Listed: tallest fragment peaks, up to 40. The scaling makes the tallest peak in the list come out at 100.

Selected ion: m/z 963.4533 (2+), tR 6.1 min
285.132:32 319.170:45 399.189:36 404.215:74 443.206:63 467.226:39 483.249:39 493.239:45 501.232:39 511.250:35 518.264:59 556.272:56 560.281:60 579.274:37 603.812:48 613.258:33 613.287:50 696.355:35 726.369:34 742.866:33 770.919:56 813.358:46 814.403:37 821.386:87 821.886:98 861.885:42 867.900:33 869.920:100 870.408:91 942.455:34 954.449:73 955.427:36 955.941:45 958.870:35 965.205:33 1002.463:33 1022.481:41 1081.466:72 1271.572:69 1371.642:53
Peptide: GQDAAIVDHDWTVNEAGK
Confidence: 90%
Modifications: none | Chemical formula: C82H124N24O30 | Calculated monoisotopic mass: 1924.8915 Da | Mass error: +0.3 ppm | Explained intensity: 22% | Cleavages seen: 5 of 17 | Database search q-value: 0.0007 | Protein: Beta-xylanase (Cthe_2590, A3DIL1) | Residues the ladder does not order: G1-I6, D8-V13, E15-A16, G17-K18
Matched peaks: y(4) 404.215; y(5)-NH3 501.232; y(5) 518.264; b(6) 556.272; b(16) 2+ 861.885; parent-H2O 2+ 954.449; y(9)-NH3 1002.463; y(11) 1271.572

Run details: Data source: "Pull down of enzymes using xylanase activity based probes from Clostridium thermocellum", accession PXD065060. Sample source (organism): Acetivibrio thermocellus DSM 2360. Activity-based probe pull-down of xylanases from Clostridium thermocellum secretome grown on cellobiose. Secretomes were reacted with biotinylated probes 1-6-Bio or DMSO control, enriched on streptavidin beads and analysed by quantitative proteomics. Experimental condition: strain: DSM 2360; material: secretome; medium: MTC medium with cellobiose. The digestion used trypsin. The spectra were recorded on timsTOF HT.